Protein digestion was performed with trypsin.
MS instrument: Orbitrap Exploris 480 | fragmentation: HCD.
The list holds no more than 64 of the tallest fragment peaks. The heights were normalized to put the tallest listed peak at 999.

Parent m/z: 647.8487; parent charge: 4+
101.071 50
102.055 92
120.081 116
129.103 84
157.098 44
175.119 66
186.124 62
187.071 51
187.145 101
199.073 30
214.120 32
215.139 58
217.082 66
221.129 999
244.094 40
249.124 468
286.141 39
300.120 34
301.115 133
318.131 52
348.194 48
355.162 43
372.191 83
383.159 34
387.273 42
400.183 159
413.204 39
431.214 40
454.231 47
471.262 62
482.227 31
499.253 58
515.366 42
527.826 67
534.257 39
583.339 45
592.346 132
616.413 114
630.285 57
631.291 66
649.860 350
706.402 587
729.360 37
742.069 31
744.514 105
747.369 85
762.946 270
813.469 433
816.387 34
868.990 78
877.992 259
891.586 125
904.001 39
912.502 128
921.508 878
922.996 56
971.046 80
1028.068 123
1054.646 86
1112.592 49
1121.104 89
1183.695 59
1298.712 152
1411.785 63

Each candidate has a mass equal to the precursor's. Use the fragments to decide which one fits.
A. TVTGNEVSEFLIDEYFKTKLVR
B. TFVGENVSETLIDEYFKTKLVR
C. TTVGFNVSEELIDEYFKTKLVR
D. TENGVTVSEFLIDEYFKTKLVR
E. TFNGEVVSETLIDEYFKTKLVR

The answer is B. Matching b and y ions: 16 for A, 25 for B, 16 for C, 16 for D and 22 for E.

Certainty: firm, 99%
Peak labels:
  221.129 a2
  921.508 y15++
  706.402 y11++
  249.124 b2
  813.469 y13++
  649.860 y10++
  762.946 y12++
  877.992 y14++
  400.183 int(VGEN)
  1298.712 y10
  301.115 int(GEN)
  592.346 y9++
  912.502 y15-H2O++
  891.586 y7
  1028.068 y17++
  120.081 imm. F
  616.413 y5
  744.514 y6
  187.145 int(TL-CO)
  102.055 imm. E
  1121.104 y19++
  1054.646 y8
  747.369 b7
  129.103 int(VG-CO)
  971.046 y16++
  868.990 y14-H2O++
  527.826 y8++
  217.082 int(SE)
  175.119 y1
  1411.785 y11
  186.124 int(NV-CO)
  1183.695 y9
  215.139 int(TL)
  630.285 b6-H2O
  318.131 int(SET)
  187.071 int(GE)
  1112.592 y19-NH3++
  348.194 b3
  583.339 y9-H2O++
  157.098 int(VG)
  387.273 y3
  515.366 y4
  244.094 int(EN)
  431.214 int(SETL)
  286.141 int(VGE)
  534.257 b5
  729.360 b7-H2O
  816.387 b8-H2O
  300.120 int(SET-H2O)
  214.120 int(NV)
  199.073 int(SE-H2O)